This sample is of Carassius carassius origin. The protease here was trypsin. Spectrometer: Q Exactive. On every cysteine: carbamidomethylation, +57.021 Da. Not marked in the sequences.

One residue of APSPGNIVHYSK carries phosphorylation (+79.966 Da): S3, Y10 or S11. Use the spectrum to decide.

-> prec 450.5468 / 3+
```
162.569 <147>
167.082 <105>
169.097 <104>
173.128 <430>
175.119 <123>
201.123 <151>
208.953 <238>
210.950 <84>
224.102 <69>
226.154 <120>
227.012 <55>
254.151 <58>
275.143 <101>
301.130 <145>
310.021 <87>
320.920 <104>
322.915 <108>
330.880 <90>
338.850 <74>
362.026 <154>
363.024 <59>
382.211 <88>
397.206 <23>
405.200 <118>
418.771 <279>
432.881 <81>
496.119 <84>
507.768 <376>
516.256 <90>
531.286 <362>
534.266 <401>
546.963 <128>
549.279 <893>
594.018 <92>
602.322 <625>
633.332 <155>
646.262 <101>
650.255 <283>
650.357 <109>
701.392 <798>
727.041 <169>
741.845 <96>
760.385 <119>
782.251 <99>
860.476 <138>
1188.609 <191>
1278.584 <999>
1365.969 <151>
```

Placement on S3 fits y(9)++ at 507.768, y(4)+ at 534.266 and y(5)+ at 633.332; placement on Y10 does not. The assignment to S3 agrees with y(9)++ at 507.768, y(4)+ at 534.266 and y(5)+ at 633.332, while the assignment to S11 does not. The modification sits at S3, so the peptide is APS(+79.97)PGNIVHYSK.

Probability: 99%
Peak labels: y(3)+ +YSK (397.206); y(4)+ +H (534.266); y(5)+ +V (633.332); y(9)++ (507.768); y(9)+++ (338.850); y(11)+ +PS(+79.97) (1278.584); b(2)+ +AP (169.097); y(4)-H2O+ (516.256); int. PS(+79.97)PGNI (646.262)